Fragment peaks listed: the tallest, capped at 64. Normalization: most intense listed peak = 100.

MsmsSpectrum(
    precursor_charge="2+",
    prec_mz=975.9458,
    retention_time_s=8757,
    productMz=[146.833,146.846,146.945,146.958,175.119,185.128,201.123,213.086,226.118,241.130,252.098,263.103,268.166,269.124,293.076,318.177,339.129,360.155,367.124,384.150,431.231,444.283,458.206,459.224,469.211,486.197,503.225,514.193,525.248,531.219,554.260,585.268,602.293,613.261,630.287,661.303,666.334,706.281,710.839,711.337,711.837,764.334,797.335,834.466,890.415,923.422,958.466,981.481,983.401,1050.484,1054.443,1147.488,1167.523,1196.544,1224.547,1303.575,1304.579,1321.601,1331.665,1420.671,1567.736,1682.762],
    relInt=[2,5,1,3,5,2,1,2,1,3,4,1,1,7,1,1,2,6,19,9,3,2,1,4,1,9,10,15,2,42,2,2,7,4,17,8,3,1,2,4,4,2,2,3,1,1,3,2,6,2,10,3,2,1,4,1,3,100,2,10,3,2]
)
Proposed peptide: (cam)-NPDFVPGIAGENETYDR, probability 55%
Peak labels:
- y12, 1321.601
- b4, 531.219
- b3-NH3, 367.124
- b5, 630.287
- b4-NH3, 514.193
- y9, 1054.443
- y13, 1420.671
- a4, 503.225
- b3, 384.150
- y12++, 661.303
- b2, 269.124
- a5, 602.293
- internal PDF, 360.155
- y8, 983.401
- y1, 175.119
- y13++ iso2, 711.837
- b5-NH3, 613.261
- b2-NH3, 252.098
- y11, 1224.547
- internal PDFV, 459.224
- y13++ iso1, 711.337
- y14, 1567.736
- a2, 241.130
- y12-NH3, 1304.579
- y13++, 710.839
- y6, 797.335
- internal PD, 213.086
- y15, 1682.762
- y4, 554.260
- internal IA, 185.128
- y10, 1167.523
- y16++, 890.415
- internal PGI, 268.166
- internal DF, 263.103

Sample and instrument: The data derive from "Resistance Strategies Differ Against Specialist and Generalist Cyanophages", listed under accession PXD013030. Sample details: organism: Synechococcus; treatment: cyanophage infection. Proteolytic enzyme: trypsin. Run on Q Exactive, fragmented with HCD.